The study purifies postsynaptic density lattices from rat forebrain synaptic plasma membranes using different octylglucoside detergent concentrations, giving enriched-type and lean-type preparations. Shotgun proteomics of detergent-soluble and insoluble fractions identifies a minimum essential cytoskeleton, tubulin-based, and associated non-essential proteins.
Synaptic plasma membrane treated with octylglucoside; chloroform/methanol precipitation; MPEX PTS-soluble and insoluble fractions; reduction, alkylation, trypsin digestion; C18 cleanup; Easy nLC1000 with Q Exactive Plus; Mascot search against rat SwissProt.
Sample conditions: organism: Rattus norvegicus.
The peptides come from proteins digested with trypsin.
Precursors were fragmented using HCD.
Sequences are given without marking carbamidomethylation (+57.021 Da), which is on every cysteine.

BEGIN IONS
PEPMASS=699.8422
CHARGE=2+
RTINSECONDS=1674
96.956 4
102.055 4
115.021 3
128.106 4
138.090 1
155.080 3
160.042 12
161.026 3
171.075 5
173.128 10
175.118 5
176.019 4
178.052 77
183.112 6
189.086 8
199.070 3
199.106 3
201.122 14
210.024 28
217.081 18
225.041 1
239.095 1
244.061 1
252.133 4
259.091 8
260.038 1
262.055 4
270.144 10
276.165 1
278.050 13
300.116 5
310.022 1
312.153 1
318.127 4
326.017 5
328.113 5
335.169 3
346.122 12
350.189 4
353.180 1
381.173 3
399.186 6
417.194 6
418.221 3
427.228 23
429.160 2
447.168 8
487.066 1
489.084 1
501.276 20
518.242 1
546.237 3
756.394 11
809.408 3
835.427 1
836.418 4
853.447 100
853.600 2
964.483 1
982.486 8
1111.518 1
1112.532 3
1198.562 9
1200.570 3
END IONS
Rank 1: VTSEEPGPTPQTR [99%]
Modifications: none
Precursor error: -6.3 ppm
Share of listed intensity explained: 65%
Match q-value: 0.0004
Observed mass: 1397.670 Da
Peak labels: y8+ = 853.45, y8++ = 427.23, y4+ = 501.28, int SE = 217.08, b2+ = 201.12, int SEE = 346.12, y7+ = 756.39, a2+ = 173.13, b3-H2O+ = 270.14, y11+ = 1198.56, int EE = 259.09, int TS = 189.09, int TSEE = 447.17, y9+ = 982.49, b4-H2O+ = 399.19, b4+ = 417.19, b2-H2O+ = 183.11, int TSE-H2O = 300.12, y1+ = 175.12, int SEE-H2O = 328.11, int TS-H2O = 171.08, y6++ = 350.19, int PGP = 252.13, y8-NH3+ = 836.42, immonium E = 102.06, int TSE = 318.13, int EPGP = 381.17, int SE-H2O = 199.07, int PG = 155.08, int PT = 199.11, b5+ = 546.24, y8-H2O++ = 418.22, a5+ = 518.24, y10+ = 1111.52, y2+ = 276.17, y8-H2O+ = 835.43, y9-H2O+ = 964.48, int PGPT = 353.18